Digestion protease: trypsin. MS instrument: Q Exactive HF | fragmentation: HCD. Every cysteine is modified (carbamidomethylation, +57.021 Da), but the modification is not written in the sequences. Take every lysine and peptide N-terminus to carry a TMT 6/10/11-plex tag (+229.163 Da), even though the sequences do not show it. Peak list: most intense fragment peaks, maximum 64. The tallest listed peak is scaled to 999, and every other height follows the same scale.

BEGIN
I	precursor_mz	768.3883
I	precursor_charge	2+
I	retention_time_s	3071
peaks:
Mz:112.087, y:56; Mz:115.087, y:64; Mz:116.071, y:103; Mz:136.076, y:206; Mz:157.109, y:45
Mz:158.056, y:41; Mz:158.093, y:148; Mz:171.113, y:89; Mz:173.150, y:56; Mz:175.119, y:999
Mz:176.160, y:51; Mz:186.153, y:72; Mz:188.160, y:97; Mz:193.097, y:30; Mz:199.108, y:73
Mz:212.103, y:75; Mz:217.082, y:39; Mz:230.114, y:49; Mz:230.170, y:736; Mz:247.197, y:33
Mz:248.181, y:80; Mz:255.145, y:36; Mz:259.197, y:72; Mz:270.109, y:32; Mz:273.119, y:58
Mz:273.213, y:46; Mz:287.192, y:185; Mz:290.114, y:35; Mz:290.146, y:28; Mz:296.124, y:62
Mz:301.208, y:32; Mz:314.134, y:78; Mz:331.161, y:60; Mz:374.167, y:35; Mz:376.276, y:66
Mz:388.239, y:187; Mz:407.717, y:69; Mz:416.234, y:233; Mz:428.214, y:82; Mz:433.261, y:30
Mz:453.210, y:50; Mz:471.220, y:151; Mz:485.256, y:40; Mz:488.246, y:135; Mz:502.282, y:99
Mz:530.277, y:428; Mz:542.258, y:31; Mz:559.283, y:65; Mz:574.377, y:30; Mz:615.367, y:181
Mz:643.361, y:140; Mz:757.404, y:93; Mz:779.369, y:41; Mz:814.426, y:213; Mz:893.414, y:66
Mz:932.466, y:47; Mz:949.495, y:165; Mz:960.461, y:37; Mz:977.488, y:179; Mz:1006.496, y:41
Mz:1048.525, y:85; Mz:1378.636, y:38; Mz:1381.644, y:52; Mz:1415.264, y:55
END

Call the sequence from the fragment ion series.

Precursor: m/z 768.3883; charge: 2+; neutral mass: 1534.762 Da.

y ladder (C-terminus first), start = water + proton (19.018):
y1 175.119: +156.101 = R
y2 290.146: +115.027 = D
y4 488.246: +198.100 = a gap (could be P + T, in either order)
y5 559.283: +71.037 = A
y7 779.369: +220.086 = a gap (could be G + Y, in either order)
y8 893.414: +114.045 = N
y9 1006.496: +113.082 = L/I
The last y ion falls 529.27 short of MH+, which corresponds to a gap (could be H + Y, or N + W, after taking off the terminal +229.16, in either order)

b series, N-terminal residue first, counted from a proton (1.007):
b1 287.192: +286.185 = G with the terminal +229.16
b2 416.234: +129.042 = E
b3 530.277: +114.043 = N
b4 643.361: +113.084 = L/I
b5 757.404: +114.043 = N
b6 814.426: +57.022 = G
b7 977.488: +163.062 = Y
b8 1048.525: +71.037 = A

So far the sequence reads GENLNGYA[gap 198.100]DR, with masses in place of the unread parts. Each L may be isoleucine.

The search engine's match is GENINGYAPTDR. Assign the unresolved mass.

198.100 Da is PT, whose residues add up to 198.100.
Its calculated mass is 1534.758 Da, and the precursor gives 1534.762.

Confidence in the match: 99%
Interpreted peaks:
175.12 y1+
290.15 y2+
488.25 y4+
559.28 y5+
779.37 y7+
893.41 y8+
1006.50 y9+
287.19 b1+
416.23 b2+
530.28 b3+
643.36 b4+
757.40 b5+
814.43 b6+
977.49 b7+
1048.53 b8+
157.11 y1-H2O+
158.09 y1-NH3+
273.12 y2-NH3+
374.17 y3-NH3+
471.22 y4-NH3+
542.26 y5-NH3+
960.46 b7-NH3+
259.20 a1+
388.24 a2+
502.28 a3+
615.37 a4+
949.50 a7+
171.11 internal PT-CO
199.11 internal PT
217.08 internal TD
296.12 internal PTD-H2O
314.13 internal PTD
112.09 imm. R-NH3
136.08 imm. Y
230.17 intact tag